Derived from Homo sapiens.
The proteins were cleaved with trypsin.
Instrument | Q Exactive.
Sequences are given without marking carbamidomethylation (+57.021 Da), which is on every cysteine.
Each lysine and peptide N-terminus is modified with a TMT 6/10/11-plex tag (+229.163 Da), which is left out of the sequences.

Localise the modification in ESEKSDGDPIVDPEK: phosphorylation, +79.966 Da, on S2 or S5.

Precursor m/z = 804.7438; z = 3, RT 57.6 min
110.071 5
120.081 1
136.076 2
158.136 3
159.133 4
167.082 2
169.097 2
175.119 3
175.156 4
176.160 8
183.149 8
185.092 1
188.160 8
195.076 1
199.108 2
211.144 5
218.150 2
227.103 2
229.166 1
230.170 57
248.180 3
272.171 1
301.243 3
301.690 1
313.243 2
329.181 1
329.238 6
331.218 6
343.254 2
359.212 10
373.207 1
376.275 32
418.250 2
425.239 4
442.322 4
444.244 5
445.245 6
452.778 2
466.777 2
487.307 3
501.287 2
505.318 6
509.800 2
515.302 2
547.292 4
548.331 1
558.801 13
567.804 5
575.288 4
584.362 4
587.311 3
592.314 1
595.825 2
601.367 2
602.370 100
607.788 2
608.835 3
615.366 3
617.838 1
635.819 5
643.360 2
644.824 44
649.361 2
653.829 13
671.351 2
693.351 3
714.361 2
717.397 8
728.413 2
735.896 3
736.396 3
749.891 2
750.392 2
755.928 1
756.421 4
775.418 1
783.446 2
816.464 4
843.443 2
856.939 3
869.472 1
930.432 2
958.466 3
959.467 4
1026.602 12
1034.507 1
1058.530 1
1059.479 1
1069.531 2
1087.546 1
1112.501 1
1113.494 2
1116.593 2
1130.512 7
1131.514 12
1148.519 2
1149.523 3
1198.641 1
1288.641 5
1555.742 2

So it is S5: ESEKS[+79.9663]DGDPIVDPEK. Fits S5, not S2: b4++ at 466.777 and b3 at 575.288.

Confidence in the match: 98%
Fragment assignments: 183.149 [internal PI-CO] | 199.108 [internal PE-CO] | 211.144 [internal PI] | 227.103 [internal PE] | 230.170 [whole tag] | 301.690 [y3++] | 331.218 [a1] | 359.212 [b1] | 376.275 [y1] | 418.250 [a2] | 425.239 [internal DPIV] | 466.777 [b4++] | 487.307 [y2-H2O] | 501.287 [b5-H3PO4++] | 505.318 [y2] | 547.292 [a3] | 558.801 [b6-H3PO4++] | 575.288 [b3] | 584.362 [y3-H2O] | 587.311 [b7-H3PO4++] | 602.370 [y3] | 607.788 [b6++] | 644.824 [b8-H3PO4++] | 693.351 [b9-H3PO4++] | 717.397 [y4] | 749.891 [b10-H3PO4++] | 750.392 [b10-H3PO4++ iso1] | 816.464 [y5] | 856.939 [b12-H3PO4++] | 1026.602 [y7] | 1116.593 [b6-H3PO4] | 1198.641 [y9] | 1288.641 [b8-H3PO4]